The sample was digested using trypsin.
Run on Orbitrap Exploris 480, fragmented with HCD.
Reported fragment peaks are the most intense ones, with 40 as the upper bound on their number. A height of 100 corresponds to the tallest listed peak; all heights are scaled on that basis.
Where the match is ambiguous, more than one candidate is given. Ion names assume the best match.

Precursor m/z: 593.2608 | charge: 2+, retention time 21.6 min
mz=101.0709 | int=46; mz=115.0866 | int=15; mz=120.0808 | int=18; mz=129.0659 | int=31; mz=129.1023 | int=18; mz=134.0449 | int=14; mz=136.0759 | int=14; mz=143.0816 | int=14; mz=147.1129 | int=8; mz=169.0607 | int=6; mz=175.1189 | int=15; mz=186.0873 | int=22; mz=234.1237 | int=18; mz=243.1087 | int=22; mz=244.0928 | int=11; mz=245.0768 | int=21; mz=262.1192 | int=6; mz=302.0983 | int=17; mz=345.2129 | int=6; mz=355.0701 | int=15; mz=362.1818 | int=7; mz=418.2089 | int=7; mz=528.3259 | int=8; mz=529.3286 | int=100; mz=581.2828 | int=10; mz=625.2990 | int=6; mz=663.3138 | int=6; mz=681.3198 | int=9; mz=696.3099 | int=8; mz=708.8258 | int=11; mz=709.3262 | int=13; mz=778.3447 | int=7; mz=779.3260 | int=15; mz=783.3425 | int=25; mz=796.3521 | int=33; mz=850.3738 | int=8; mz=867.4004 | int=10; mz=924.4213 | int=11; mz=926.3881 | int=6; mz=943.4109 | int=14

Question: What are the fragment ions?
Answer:
a(2)	101.07
F immonium	120.08
b(2)	129.07
y(1)	134.04
Y immonium	136.08
AN internal	186.09
NF-28 internal	234.12
b(3)	243.11
y(2)-18	244.09
y(2)-17	245.08
NF internal	262.12
y(3)-17	302.10
y(6)-18	663.31
y(6)	681.32
b(7)-18	778.34
b(8)-17	850.37
b(8)	867.40
b(9)	924.42
y(8)-17	926.39
y(8)	943.41

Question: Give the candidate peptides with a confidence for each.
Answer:
1. GANFDKYAGQD, probability 99%

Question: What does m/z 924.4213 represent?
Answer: m/z 924.4213, ion b(9), the first 9 residues (GANFDKYAG), charge 1+.